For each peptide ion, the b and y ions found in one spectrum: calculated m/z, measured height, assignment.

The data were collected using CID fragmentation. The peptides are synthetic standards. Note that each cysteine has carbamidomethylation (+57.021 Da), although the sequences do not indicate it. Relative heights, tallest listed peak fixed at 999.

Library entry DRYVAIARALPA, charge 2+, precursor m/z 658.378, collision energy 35
272.14 ; intensité 30 "b2"
473.27 ; intensité 70 "b8^2"
508.79 ; intensité 50 "b9^2"
534.27 ; intensité 20 "b4"
565.33 ; intensité 110 "b10^2"
598.37 ; intensité 30 "y6"
600.86 ; intensité 999 "y11^2"
605.30 ; intensité 20 "b5"
613.85 ; intensité 40 "b11^2"
711.45 ; intensité 30 "y7"
718.39 ; intensité 30 "b6"
782.49 ; intensité 60 "y8"
789.43 ; intensité 20 "b7"
881.56 ; intensité 50 "y9"
1044.62 ; intensité 120 "y10"

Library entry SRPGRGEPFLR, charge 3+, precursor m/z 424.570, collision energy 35
175.12 ; intensité 140 "y1"
244.14 ; intensité 140 "b2"
266.67 ; intensité 120 "y4^2"
277.66 ; intensité 110 "b5^2"
288.20 ; intensité 40 "y2"
306.17 ; intensité 50 "b6^2"
341.19 ; intensité 30 "b3"
370.69 ; intensité 569 "b7^2"
398.21 ; intensité 20 "b4"
419.22 ; intensité 70 "b8^2"
435.27 ; intensité 60 "y3"
466.26 ; intensité 30 "y8^2"
492.75 ; intensité 290 "b9^2"
514.79 ; intensité 999 "y9^2"
532.32 ; intensité 639 "y4"
549.30 ; intensité 250 "b10^2"
661.37 ; intensité 10 "y5"
718.39 ; intensité 60 "y6"

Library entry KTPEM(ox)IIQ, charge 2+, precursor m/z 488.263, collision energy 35
147.08 ; intensité 197 "y1"
228.63 ; intensité 14 "b4^2"
230.15 ; intensité 84 "b2"
260.16 ; intensité 141 "y2"
358.69 ; intensité 56 "b6^2"
373.24 ; intensité 56 "y3"
415.23 ; intensité 169 "b7^2"
456.25 ; intensité 98 "b4"
520.28 ; intensité 42 "y4"
603.28 ; intensité 113 "b5"
649.32 ; intensité 14 "y5"
716.36 ; intensité 211 "b6"
746.38 ; intensité 183 "y6"
829.45 ; intensité 999 "b7"
847.42 ; intensité 42 "y7"

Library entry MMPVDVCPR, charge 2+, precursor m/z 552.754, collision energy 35
263.09 ; intensité 50 "b2"
421.71 ; intensité 999 "y7^2"
432.20 ; intensité 20 "y3"
487.23 ; intensité 10 "y8^2"
531.27 ; intensité 30 "y4"
646.30 ; intensité 30 "y5"
673.30 ; intensité 10 "b6"
842.42 ; intensité 210 "y7"